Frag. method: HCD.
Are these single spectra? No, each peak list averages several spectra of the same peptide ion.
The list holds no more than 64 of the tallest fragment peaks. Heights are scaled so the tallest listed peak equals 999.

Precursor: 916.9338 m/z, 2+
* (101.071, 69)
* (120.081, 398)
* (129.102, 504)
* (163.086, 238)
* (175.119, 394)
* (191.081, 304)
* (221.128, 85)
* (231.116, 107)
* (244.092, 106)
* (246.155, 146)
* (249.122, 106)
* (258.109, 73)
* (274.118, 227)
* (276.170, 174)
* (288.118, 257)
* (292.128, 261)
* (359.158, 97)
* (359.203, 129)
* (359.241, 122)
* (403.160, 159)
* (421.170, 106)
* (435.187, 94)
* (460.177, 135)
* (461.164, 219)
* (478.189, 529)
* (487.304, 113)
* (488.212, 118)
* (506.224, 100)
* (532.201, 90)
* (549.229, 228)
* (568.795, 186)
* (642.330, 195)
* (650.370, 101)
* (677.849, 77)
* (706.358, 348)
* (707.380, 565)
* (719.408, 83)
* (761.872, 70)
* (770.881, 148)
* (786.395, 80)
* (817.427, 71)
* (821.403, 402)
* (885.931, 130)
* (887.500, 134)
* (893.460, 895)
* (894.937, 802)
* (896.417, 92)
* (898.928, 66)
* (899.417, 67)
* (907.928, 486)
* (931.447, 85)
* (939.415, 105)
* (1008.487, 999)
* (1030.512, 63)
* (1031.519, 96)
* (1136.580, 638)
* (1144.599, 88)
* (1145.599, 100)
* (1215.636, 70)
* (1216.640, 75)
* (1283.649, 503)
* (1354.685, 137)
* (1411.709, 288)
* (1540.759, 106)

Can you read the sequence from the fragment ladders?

Precursor m/z = 916.9338, charge = 2+, neutral mass = 1831.853 Da.

y series | from C-terminus | start H2O + H+ (19.018):
y1 175.119: +156.101 = R
y2 246.155: +71.036 = A
y3 359.241: +113.086 = L/I
y(n) 707.380: +348.139 = residues left unassigned
y(n) 893.460: +186.080 = W
y(n) 1008.487: +115.027 = D
y(n) 1136.580: +128.093 = K
y(n) 1283.649: +147.069 = F
y(n) 1354.685: +71.036 = A
y(n) 1411.709: +57.024 = G
What is left from the last y ion to MH+: 421.15 = residues left unassigned

That gives [gap 421.15]GAFKDW[gap 348.139]LAR; these steps do not settle the rest. Read L as L or I.

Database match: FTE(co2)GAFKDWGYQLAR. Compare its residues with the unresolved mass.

The gap of 421.15 is FTE(co2), calculated 421.149.
The gap of 348.139 is GYQ, calculated 348.143.
Calculated mass 1831.853 Da; observed 1831.853 Da.

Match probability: 0.99
Fragment annotation: 101.071 -> Q immonium, 120.081 -> F immonium, 175.119 -> y1+, 221.128 -> a2+, 246.155 -> y2+, 249.122 -> b2+, 276.170 -> int(FK), 292.128 -> int(YQ), 359.241 -> y3+, 461.164 -> b4-H2O+, 532.201 -> b5-H2O+, 568.795 -> y9++, 642.330 -> y10++, 677.849 -> y11++, 706.358 -> y12++, 707.380 -> y6+, 893.460 -> y7+, 907.928 -> prec-H2O++, 1008.487 -> y8+, 1136.580 -> y9+, 1283.649 -> y10+, 1354.685 -> y11+, 1411.709 -> y12+